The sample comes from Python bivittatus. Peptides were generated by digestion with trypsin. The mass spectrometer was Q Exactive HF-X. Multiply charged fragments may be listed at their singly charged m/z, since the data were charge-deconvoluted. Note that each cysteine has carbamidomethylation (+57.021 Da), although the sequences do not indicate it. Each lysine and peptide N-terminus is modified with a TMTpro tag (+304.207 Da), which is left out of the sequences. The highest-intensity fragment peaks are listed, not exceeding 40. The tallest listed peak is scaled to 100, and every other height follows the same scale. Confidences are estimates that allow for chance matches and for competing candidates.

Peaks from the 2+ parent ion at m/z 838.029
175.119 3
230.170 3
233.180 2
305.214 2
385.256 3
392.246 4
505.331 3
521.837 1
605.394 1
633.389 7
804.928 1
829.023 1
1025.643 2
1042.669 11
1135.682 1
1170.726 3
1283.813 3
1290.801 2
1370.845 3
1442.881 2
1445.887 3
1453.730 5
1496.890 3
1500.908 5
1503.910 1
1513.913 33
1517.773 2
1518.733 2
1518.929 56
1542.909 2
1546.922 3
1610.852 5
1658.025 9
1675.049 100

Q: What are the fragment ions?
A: 1675.049 (p), 1042.669 (y6), 633.389 (b3), 392.246 (b1), 175.119 (y1), 1283.813 (y8), 505.331 (b2), 385.256 (y3), 1170.726 (y7), 305.214 (tag ion), 1025.643 (y6-17), 1290.801 (b6), 605.394 (a3), 521.837 (y6^2), 829.023 (p-18^2)

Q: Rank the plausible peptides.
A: SLQPQKPLR 0.99

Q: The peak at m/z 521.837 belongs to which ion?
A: The ion observed at m/z 521.837 is y6^2. It represents the last 6 residues (PQKPLR), charge 2+.

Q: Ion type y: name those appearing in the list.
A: y1, y3, y6, y7 and y8.

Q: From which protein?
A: Acyl-coenzyme A thioesterase 1-like (LOC103063836, A0A9F2WIP3), residues 121 to 129.